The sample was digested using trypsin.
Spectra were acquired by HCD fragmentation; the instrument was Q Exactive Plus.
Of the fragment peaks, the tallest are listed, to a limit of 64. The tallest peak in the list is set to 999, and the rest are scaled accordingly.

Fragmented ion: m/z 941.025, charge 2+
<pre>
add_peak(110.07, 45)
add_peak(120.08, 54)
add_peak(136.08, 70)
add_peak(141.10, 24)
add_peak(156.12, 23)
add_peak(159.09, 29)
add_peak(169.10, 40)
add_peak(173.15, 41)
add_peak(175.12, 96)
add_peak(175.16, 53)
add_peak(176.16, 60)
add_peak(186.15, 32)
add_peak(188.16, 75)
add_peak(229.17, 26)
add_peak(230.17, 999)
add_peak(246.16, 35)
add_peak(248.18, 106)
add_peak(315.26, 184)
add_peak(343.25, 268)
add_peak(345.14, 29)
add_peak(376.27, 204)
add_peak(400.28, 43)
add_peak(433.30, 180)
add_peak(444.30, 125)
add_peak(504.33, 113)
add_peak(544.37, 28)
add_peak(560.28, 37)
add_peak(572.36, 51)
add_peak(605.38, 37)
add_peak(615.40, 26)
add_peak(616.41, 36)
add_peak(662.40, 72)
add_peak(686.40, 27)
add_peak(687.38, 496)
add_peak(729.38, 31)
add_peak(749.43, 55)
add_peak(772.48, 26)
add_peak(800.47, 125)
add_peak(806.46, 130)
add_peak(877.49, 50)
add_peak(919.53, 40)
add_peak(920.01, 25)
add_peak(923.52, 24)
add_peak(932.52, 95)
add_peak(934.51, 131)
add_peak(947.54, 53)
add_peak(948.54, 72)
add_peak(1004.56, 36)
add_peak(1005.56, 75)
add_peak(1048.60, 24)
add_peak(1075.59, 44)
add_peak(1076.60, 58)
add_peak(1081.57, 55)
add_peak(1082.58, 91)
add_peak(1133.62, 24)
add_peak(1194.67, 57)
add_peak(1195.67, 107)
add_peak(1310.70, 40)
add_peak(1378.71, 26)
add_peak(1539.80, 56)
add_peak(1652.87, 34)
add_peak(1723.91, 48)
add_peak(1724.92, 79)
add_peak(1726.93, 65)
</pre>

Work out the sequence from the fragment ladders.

The precursor sits at m/z 941.025 with charge 2+, so the neutral mass is 1880.035 Da.

With water plus a proton (19.018) as the starting point, the y ladder from the C-terminus reads:
y1 376.27: +357.25 = K(+229.16)
y2 433.30: +57.03 = G
y3 504.33: +71.03 = A
y4 605.38: +101.05 = T
y5 662.40: +57.02 = G
y6 749.43: +87.03 = S
y7 806.46: +57.03 = G
y8 877.49: +71.03 = A
y9 934.51: +57.02 = G
y10 1081.57: +147.06 = F
y11 1194.67: +113.10 = L/I
Step from the last y ion to MH+: 686.37 = residues left unassigned

b series | from N-terminus | start H+ (1.007):
b1 343.25: +342.24 = L/I with the terminal +229.16
b2 444.30: +101.05 = T
b3 572.36: +128.06 = Q
b4 687.38: +115.02 = D
b5 800.47: +113.09 = L/I
b6 947.54: +147.07 = F
b7 1004.56: +57.02 = G
b8 1075.59: +71.03 = A

Peptide: [TMT6plex]-LTQDLFGAGSGTAGK[TMT6plex] | calculated mass: 1880.041 Da. These steps cannot tell L from I.

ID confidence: 99%
Fragment annotation: 376.27 [y1] | 433.30 [y2] | 504.33 [y3] | 605.38 [y4] | 662.40 [y5] | 749.43 [y6] | 806.46 [y7] | 877.49 [y8] | 934.51 [y9] | 1081.57 [y10] | 1194.67 [y11] | 343.25 [b1] | 444.30 [b2] | 572.36 [b3] | 687.38 [b4] | 800.47 [b5] | 947.54 [b6] | 1004.56 [b7] | 1075.59 [b8] | 315.26 [a1] | 544.37 [a3] | 772.48 [a5] | 932.52 [prec-NH3++] | 345.14 [internal-TQD] | 120.08 [F immonium] | 230.17 [tag ion] | 1076.60 [b8 iso1]